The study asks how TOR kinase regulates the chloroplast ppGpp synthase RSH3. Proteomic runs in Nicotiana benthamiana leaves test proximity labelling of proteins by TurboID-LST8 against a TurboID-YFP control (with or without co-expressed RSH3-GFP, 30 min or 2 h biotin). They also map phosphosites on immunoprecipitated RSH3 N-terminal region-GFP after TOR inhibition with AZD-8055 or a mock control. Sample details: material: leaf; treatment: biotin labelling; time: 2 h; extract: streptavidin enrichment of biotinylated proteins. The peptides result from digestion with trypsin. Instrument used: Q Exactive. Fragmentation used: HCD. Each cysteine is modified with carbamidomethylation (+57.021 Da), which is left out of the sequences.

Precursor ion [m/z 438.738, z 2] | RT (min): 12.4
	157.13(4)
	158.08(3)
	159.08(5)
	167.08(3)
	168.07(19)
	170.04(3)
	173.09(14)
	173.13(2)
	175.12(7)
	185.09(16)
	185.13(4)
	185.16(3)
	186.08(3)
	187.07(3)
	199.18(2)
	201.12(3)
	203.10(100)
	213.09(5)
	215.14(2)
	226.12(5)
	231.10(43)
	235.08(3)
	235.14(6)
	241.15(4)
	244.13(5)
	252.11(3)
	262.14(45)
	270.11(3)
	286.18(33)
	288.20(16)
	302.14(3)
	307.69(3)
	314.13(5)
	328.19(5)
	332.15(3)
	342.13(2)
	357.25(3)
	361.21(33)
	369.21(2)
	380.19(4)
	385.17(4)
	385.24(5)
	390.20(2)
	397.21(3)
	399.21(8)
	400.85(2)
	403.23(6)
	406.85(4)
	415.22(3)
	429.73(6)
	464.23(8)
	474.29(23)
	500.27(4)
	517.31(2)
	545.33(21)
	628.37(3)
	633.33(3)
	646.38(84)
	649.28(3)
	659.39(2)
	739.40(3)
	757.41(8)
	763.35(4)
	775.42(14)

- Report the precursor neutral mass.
  875.461 Da [(m/z − 1.00728) × 2].

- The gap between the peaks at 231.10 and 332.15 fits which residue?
  Spacing 101.05 -> threonine (T), residue mass 101.05.

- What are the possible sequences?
  - TETALVDK: near certain, 99%

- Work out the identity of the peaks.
  y(2)+ = 262.14, y(3)+ = 361.21, y(4)+ = 474.29, y(5)+ = 545.33, y(6)+ = 646.38, y(7)+ = 775.42, b(2)+ = 231.10, b(3)+ = 332.15, y(2)-H2O+ = 244.13, y(6)-H2O+ = 628.37, y(7)-H2O+ = 757.41, b(2)-H2O+ = 213.09, b(3)-H2O+ = 314.13, b(4)-H2O+ = 385.17, a(2)+ = 203.10, precursor-H2O++ = 429.73, internal AL-CO = 157.13, internal TA = 173.09, internal AL = 185.13, internal TAL = 286.18, internal ETA = 302.14, internal LVD = 328.19, internal TALV = 385.24, internal ETAL = 415.22

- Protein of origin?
  transketolase (LOC104230044, A0A1U7WM95, Nicotiana sylvestris), residues 76 to 83 (not unique: other genes encoding it, 2).